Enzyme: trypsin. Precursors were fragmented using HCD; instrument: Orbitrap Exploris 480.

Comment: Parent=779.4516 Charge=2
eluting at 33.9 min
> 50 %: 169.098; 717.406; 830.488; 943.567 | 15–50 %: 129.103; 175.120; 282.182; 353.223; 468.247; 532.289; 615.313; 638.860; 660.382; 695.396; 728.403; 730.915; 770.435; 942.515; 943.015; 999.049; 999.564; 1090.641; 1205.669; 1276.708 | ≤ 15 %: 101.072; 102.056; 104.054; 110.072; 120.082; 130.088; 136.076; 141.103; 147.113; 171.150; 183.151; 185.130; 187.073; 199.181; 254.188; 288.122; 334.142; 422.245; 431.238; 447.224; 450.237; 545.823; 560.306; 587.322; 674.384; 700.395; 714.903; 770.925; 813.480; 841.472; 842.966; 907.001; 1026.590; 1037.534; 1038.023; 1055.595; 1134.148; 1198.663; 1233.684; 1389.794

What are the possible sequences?
PAIADFLLGKTAGGAR
Reliability: 90%

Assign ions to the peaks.
* 120.082 = immonium F
* 141.103 = a2
* 169.098 = b2
* 175.120 = y1
* 185.130 = int AI
* 187.073 = int AD
* 254.188 = a3
* 282.182 = b3
* 334.142 = int ADF
* 353.223 = b4
* 431.238 = y5
* 447.224 = int IADF
* 450.237 = b5-H2O
* 468.247 = b5
* 532.289 = y6
* 545.823 = y11^2
* 587.322 = a6
* 615.313 = b6
* 638.860 = y13^2
* 660.382 = y7
* 695.396 = y14^2
* 717.406 = y8
* 728.403 = b7
* 730.915 = y15^2
* 770.435 = precursor-H2O^2
* 770.925 = precursor-NH3^2
* 830.488 = y9
* 841.472 = b8
* 943.567 = y10
* 1026.590 = b10
* 1090.641 = y11
* 1205.669 = y12
* 1276.708 = y13
* 1389.794 = y14